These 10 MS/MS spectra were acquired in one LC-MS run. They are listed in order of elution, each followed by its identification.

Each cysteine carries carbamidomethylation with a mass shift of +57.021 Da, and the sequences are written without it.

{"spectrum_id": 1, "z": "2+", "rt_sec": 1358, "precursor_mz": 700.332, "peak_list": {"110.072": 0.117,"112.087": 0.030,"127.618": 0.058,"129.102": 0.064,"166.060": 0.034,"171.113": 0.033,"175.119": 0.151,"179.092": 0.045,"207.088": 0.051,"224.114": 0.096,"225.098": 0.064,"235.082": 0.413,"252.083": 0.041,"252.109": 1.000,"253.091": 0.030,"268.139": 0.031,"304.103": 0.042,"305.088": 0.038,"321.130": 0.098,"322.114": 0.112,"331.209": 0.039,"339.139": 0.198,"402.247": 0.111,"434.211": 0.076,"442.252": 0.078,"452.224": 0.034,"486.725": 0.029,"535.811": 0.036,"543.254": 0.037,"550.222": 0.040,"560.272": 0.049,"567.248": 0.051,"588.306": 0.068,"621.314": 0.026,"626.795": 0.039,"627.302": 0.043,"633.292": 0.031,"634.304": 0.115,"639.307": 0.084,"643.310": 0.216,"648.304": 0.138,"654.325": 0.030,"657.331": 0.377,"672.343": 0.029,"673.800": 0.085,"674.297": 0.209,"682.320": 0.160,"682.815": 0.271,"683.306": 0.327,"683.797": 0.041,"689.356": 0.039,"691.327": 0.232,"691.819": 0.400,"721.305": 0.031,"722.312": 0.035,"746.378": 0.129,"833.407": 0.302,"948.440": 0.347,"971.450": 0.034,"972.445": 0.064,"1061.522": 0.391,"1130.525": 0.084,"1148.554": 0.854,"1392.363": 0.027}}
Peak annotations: y(1) = 175.119; y(3) = 331.209; y(4) = 402.247; y(6) = 588.306; y(7) = 689.356; y(8) = 746.378; y(9) = 833.407; y(10) = 948.440; y(11) = 1061.522; y(12) = 1148.554; y(13)++ = 643.310; b(2) = 252.109; b(3) = 339.139; b(4) = 452.224; b(5) = 567.248; y(13)-H2O++ = 634.304; b(2)-NH3 = 235.082; b(3)-H2O = 321.130; b(3)-NH3 = 322.114; b(4)-H2O = 434.211; b(5)-NH3 = 550.222; a(2) = 224.114; p-H2O++ = 691.327; p-NH3++ = 691.819; internal HS-H2O = 207.088; internal HS = 225.098; immonium H = 110.072; immonium R-NH3 = 112.087
Proposed peptide: NHSLDSGTGEAGVR
P(correct): 0.99
Cleavages seen: 11 of 13
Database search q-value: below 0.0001

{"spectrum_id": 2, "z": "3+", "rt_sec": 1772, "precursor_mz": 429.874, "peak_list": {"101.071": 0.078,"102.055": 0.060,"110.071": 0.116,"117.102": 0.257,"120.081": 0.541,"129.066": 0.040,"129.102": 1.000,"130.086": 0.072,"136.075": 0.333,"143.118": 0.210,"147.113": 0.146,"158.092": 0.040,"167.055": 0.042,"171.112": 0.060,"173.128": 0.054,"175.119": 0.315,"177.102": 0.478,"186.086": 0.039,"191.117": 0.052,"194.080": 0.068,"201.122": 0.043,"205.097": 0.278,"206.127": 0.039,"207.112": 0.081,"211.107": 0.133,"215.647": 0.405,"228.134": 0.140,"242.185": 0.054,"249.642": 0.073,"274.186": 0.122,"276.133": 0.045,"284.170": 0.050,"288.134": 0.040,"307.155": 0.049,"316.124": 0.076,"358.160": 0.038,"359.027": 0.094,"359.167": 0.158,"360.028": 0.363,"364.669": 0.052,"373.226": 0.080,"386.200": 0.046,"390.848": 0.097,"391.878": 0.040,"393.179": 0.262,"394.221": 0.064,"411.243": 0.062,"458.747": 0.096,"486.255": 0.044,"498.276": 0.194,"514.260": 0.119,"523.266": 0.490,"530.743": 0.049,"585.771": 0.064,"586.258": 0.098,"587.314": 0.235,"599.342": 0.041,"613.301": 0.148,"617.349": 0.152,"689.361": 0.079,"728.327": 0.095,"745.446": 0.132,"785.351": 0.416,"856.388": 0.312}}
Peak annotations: y(1) = 175.119; y(2) = 274.186; y(3) = 411.243; y(3)++ = 206.127; y(4) = 498.276; y(4)++ = 249.642; y(5) = 613.301; y(5)++ = 307.155; y(6) = 728.327; y(6)++ = 364.669; y(7) = 785.351; y(7)++ = 393.179; y(8) = 856.388; y(10)++ = 530.743; b(2) = 228.134; y(1)-NH3 = 158.092; y(3)-NH3 = 394.221; y(11)-H2O++ = 585.771; y(11)-NH3++ = 586.258; b(2)-NH3 = 211.107; internal GFA = 276.133; immonium Q = 101.071; immonium H = 110.071; immonium F = 120.081
Proposed peptide: VQGFAGDDSHVR
P(correct): 0.99
Cleavages seen: 9 of 11
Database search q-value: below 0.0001
Protein match: Pre-rRNA-processing protein RIX1 N-terminal domain-containing protein (AXG93_2255s1260, A0A176W8B8)
Probable second peptide in the scan: IKEDIIK, 2+, precursor 429.77. Ions: y(1) = 147.113; b(2) = 242.185; b(4) = 486.255; b(5) = 599.342; y(5) = 617.349; y(6) = 745.446

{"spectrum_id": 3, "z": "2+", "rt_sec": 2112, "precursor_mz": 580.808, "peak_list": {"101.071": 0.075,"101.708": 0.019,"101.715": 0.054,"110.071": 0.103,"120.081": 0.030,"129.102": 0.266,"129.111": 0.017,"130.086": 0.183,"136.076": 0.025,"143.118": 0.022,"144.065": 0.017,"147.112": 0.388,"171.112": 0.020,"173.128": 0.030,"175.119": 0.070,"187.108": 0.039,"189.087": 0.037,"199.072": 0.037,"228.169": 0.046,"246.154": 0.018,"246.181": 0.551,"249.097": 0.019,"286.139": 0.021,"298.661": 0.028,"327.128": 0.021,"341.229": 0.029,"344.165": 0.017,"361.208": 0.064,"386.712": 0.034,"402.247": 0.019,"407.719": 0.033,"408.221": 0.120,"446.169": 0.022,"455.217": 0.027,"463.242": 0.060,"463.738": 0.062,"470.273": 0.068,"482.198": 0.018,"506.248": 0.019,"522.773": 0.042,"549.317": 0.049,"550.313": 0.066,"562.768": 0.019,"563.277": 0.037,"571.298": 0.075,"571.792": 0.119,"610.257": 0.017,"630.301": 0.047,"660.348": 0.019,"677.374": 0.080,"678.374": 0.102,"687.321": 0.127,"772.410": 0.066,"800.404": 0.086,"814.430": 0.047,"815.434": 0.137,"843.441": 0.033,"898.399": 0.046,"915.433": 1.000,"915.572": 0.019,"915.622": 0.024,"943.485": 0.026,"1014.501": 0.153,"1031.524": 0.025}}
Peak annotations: y(1) = 147.112; y(2) = 246.181; y(3) = 361.208; b(3) = 341.229; b(4) = 470.273; b(5) = 630.301; b(6) = 687.321; b(6)++ = 344.165; b(7) = 800.404; b(8) = 915.433; b(9) = 1014.501; y(1)-H2O = 129.102; y(1)-NH3 = 130.086; y(2)-H2O = 228.169; b(8)-NH3 = 898.399; a(1) = 129.111; a(7) = 772.410; internal GI-CO = 143.118; internal GI = 171.112; internal GID = 286.139; internal CGID = 446.169
Proposed peptide: RAIECGIDVK
P(correct): 0.99
Cleavages seen: 7 of 9
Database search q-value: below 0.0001
Probable second peptide in the scan: DTQHQFNLR, 2+, precursor 579.78. Ions: y(1) = 175.119; y(3) = 402.247; b(4) = 482.198; y(4) = 549.317; b(5) = 610.257; y(5) = 677.374; y(6) = 814.430

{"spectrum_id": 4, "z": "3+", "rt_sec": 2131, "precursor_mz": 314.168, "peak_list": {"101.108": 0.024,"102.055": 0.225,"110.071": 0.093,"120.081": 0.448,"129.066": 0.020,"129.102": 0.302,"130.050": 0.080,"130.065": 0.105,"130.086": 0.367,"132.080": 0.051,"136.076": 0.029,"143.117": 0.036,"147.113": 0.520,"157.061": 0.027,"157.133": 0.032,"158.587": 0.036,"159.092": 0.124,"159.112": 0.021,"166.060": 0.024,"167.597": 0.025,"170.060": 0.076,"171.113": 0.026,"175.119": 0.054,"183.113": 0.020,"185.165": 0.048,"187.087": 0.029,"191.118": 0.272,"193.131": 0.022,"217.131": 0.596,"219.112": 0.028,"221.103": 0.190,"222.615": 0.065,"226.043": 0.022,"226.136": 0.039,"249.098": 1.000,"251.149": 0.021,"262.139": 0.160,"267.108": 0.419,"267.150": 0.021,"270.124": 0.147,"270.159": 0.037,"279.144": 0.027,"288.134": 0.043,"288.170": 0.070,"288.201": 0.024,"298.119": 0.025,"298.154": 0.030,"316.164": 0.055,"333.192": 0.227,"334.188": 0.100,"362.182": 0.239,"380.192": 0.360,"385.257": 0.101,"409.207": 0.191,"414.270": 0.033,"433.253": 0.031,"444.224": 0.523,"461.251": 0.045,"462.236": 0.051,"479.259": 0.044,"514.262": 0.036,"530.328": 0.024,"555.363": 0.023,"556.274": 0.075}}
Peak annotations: y(1) = 147.113; y(2) = 333.192; y(3) = 462.236; b(2) = 267.108; b(3) = 380.192; b(4) = 479.259; y(1)-H2O = 129.102; y(1)-NH3 = 130.086; y(2)-NH3 = 316.164; y(2)-NH3++ = 158.587; y(3)-H2O = 444.224; y(3)-H2O++ = 222.615; b(2)-H2O = 249.098; b(3)-H2O = 362.182; b(4)-H2O = 461.251; a(1) = 102.055; internal HI = 251.149; immonium K = 101.108; immonium H = 110.071; immonium W = 159.092
Proposed peptide: EHIVEWK
P(correct): 0.95
Cleavages seen: 5 of 6
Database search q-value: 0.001

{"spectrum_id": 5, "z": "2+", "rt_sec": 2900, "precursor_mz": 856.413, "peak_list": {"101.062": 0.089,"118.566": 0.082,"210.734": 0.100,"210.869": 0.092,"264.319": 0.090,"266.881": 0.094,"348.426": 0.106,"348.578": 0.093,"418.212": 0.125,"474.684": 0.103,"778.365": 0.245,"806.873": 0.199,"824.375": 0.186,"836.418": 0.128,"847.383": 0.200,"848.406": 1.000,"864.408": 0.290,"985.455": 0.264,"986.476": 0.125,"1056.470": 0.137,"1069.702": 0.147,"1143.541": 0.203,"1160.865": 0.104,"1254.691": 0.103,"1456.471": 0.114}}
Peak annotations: y(7) = 848.406; y(8) = 985.455; y(10) = 1143.541; y(14)++ = 778.365; y(15)++ = 806.873; b(9) = 864.408; a(9) = 836.418
Proposed peptide: VGPESVSAHPGPVCYR
P(correct): 0.90
Cleavages seen: 5 of 15
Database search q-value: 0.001
Protein match: 5-oxoprolinase (AXG93_4666s1210, A0A176W262)

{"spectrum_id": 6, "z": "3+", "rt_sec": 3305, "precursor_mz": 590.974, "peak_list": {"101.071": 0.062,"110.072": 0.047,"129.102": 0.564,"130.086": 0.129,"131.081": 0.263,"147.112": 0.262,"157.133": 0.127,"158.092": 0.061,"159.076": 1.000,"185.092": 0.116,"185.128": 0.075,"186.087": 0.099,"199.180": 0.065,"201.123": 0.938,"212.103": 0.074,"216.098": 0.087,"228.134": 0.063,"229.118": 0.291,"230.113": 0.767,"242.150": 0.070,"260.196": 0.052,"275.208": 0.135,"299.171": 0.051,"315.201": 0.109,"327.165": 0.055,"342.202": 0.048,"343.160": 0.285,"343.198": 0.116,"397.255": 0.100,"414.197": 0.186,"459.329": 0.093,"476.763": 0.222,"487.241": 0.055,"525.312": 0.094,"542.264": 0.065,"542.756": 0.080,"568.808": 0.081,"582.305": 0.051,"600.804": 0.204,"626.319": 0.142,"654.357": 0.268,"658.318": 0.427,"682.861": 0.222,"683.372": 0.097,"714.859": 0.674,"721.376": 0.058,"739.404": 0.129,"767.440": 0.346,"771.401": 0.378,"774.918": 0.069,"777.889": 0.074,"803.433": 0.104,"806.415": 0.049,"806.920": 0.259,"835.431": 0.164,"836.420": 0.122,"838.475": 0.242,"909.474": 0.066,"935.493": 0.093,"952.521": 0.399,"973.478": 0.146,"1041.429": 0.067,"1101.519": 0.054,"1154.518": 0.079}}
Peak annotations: y(1) = 147.112; y(2) = 275.208; y(4) = 459.329; y(7) = 836.420; y(8) = 973.478; y(8)++ = 487.241; y(10)++ = 600.804; y(11)++ = 658.318; y(12)++ = 714.859; y(13)++ = 771.401; y(14)++ = 806.920; y(15)++ = 835.431; b(2) = 159.076; b(3) = 230.113; b(4) = 343.198; b(9) = 935.493; y(1)-H2O = 129.102; y(1)-NH3 = 130.086; y(8)-CH4SO = 909.474; y(9)-H2O++ = 542.264; y(9)-NH3++ = 542.756; y(10)-CH4SO++ = 568.808; y(11)-CH4SO++ = 626.319; y(12)-CH4SO++ = 682.861; y(13)-CH4SO++ = 739.404; y(14)-CH4SO++ = 774.918; y(15)-CH4SO++ = 803.433; b(3)-H2O = 212.103; a(2) = 131.081; a(4) = 315.201; internal AL-CO = 157.133; internal AL = 185.128; internal LD-CO = 201.123; internal VQ = 228.134; internal LD = 229.118; internal GAL = 242.150; internal LLD = 342.202; internal DVQ = 343.160; immonium Q = 101.071; immonium H = 110.072
Proposed peptide: TGALLDVQHDM(+15.99)DALKK
P(correct): 0.99
Cleavages seen: 11 of 15
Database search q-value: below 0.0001

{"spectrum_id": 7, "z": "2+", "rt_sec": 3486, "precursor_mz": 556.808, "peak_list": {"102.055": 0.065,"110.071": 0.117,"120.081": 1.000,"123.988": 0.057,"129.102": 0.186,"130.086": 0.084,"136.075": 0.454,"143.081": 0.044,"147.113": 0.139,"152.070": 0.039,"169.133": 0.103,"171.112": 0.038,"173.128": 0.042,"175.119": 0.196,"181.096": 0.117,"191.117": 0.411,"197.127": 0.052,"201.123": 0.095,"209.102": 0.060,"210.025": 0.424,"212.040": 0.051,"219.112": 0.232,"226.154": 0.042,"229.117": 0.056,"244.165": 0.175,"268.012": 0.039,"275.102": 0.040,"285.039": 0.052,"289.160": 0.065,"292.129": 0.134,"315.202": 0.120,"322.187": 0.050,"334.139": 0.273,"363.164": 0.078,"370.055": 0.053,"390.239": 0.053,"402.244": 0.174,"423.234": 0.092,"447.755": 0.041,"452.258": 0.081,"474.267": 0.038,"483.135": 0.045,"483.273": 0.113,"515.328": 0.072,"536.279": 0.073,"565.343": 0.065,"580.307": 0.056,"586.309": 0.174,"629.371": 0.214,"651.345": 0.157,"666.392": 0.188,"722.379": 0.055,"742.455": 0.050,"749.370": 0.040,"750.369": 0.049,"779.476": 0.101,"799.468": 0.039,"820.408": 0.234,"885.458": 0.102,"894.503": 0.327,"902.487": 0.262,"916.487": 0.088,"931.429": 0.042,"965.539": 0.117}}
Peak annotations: y(1) = 147.113; y(2) = 244.165; y(3) = 315.202; y(4) = 452.258; y(5) = 565.343; y(6) = 666.392; y(7) = 779.476; y(7)++ = 390.239; y(8) = 894.503; y(8)++ = 447.755; y(9) = 965.539; y(9)++ = 483.273; b(2) = 219.112; b(3) = 334.139; y(1)-H2O = 129.102; y(1)-NH3 = 130.086; y(2)-H2O = 226.154; y(9)-H2O++ = 474.267; a(2) = 191.117; internal DL-CO = 201.123; internal HA = 209.102; internal DL = 229.117; internal LHA = 322.187; internal TLHA = 423.234; immonium H = 110.071; immonium F = 120.081
Proposed peptide: FADLTLHAPK
P(correct): 0.99
Cleavages seen: 9 of 9
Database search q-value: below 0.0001
Protein match: NADH dehydrogenase [ubiquinone] 1 beta subcomplex subunit 2 (Mp_1g00570, A0AAF6AJZ9)

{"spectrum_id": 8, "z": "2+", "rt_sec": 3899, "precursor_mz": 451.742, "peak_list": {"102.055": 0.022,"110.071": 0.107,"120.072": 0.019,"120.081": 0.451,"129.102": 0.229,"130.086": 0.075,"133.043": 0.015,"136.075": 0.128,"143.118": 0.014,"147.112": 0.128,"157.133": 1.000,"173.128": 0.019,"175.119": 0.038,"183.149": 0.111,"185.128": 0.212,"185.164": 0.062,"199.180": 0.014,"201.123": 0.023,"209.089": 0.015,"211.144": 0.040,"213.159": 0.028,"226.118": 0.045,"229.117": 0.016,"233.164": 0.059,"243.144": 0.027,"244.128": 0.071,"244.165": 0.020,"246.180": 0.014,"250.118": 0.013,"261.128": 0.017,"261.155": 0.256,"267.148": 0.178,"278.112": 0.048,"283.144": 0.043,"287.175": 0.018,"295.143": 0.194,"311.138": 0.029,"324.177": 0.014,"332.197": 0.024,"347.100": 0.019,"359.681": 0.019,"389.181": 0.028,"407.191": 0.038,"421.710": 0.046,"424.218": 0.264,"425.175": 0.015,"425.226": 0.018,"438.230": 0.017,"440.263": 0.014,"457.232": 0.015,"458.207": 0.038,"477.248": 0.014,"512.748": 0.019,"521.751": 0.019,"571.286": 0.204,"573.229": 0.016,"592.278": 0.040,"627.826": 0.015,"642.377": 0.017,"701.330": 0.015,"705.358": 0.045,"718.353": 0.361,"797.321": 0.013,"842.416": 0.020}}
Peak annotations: y(1) = 147.112; y(2) = 261.155; y(3) = 424.218; y(4) = 571.286; y(5) = 718.353; y(5)++ = 359.681; b(2) = 185.128; b(3) = 332.197; y(1)-H2O = 129.102; y(1)-NH3 = 130.086; y(2)-H2O = 243.144; y(2)-NH3 = 244.128; y(3)-NH3 = 407.191; y(5)-NH3 = 701.330; a(2) = 157.133; internal YN-CO = 250.118; internal FF-CO = 267.148; internal YN = 278.112; internal FY-CO = 283.144; internal FF = 295.143; internal FY = 311.138; internal FFY = 458.207; immonium F = 120.081; immonium Y = 136.075
Proposed peptide: AIFFYNK
P(correct): 0.99
Cleavages seen: 5 of 6
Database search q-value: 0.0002

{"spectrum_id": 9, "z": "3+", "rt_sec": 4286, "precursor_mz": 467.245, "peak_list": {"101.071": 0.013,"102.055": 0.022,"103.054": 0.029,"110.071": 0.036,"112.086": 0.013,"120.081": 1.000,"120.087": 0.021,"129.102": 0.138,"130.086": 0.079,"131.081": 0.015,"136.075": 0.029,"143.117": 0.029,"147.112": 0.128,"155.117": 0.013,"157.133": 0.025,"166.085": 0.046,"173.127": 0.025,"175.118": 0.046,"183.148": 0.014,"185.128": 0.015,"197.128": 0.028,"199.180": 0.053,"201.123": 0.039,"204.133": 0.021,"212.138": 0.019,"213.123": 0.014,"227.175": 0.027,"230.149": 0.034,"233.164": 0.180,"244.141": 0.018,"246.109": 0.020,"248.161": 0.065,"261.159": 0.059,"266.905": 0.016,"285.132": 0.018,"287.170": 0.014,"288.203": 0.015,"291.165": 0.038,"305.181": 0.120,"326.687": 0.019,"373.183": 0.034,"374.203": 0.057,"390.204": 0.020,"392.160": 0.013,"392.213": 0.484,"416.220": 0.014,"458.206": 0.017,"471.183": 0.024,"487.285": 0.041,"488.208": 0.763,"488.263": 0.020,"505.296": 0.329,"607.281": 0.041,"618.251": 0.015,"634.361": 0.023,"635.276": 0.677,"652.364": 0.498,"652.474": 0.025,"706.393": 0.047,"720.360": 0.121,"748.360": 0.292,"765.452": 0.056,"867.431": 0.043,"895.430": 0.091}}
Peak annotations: y(1) = 147.112; y(2) = 248.161; y(3) = 305.181; y(4) = 392.213; y(5) = 505.296; y(6) = 652.364; y(6)++ = 326.687; y(7) = 765.452; b(2) = 244.141; b(3) = 373.183; b(4) = 488.208; b(5) = 635.276; b(6) = 748.360; b(7) = 895.430; y(1)-H2O = 129.102; y(1)-NH3 = 130.086; y(2)-H2O = 230.149; y(3)-H2O = 287.170; y(4)-H2O = 374.203; y(5)-H2O = 487.285; b(4)-NH3 = 471.183; b(5)-NH3 = 618.251; a(5) = 607.281; a(6) = 720.360; a(7) = 867.431; internal IS-CO = 173.127; internal IS = 201.123; internal FL-CO = 233.164; internal SGT = 246.109; internal FL = 261.159; immonium E = 102.055; immonium R-NH3 = 112.086; immonium F = 120.081
Proposed peptide: RSEDFLFISGTK
P(correct): 0.99
Cleavages seen: 10 of 11
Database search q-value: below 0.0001
Protein match: sulfate adenylyltransferase (AXG93_2767s1070, A0A176VUX1)

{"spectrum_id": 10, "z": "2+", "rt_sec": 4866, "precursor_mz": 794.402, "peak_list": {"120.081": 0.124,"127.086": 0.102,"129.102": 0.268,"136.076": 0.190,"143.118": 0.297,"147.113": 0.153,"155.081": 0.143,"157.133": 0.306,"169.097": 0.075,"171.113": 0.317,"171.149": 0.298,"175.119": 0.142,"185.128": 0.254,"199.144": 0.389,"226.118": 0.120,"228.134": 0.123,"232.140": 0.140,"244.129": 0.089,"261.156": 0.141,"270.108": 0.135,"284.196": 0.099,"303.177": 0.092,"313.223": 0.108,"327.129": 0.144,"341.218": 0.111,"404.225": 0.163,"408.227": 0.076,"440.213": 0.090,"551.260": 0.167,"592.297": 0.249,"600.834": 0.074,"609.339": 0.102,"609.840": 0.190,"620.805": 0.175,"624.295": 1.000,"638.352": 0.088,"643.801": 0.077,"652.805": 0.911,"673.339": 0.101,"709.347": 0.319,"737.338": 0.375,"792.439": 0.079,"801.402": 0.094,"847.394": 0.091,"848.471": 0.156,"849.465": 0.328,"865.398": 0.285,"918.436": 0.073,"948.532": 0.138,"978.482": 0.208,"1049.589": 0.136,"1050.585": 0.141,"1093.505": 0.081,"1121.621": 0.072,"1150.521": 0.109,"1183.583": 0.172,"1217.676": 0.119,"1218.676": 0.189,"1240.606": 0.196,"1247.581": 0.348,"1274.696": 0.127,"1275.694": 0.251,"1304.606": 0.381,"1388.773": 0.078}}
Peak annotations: y(1) = 175.119; y(2) = 232.140; y(3) = 303.177; y(4) = 404.225; y(5) = 551.260; y(6) = 737.338; y(7) = 865.398; y(8) = 978.482; y(9) = 1093.505; y(10) = 1150.521; y(11) = 1247.581; y(11)++ = 624.295; y(12) = 1304.606; y(12)++ = 652.805; y(13)++ = 709.347; b(2) = 171.113; b(3) = 284.196; b(4) = 341.218; y(6)-CH4SO = 673.339; y(7)-CH4SO = 801.402; y(7)-H2O = 847.394; y(11)-CH4SO = 1183.583; y(11)-CH4SO++ = 592.297; y(12)-CH4SO = 1240.606; y(12)-CH4SO++ = 620.805; y(12)-H2O++ = 643.801; a(2) = 143.118; a(4) = 313.223; internal GP-CO = 127.086; internal GP = 155.081; internal PGD = 270.108; internal GPGD = 327.129
Proposed peptide: GIIGPGDLQWM(+15.99)TAGR
P(correct): 0.99
Cleavages seen: 13 of 14
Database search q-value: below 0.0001

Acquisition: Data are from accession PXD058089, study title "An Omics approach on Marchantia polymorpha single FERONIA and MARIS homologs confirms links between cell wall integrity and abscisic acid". Sampled organism(s): Marchantia polymorpha. The sample: run type: fraction series; material: thallus with rhizoids; pooled conditions: Tak-1, Tak-2, Mpfer-1, Mpmri-1; extract: strong cation exchange fractionation; fraction: SCX fraction 8. For digestion, trypsin was used. Mass spectrometer Q Exactive Plus, fragmentation HCD.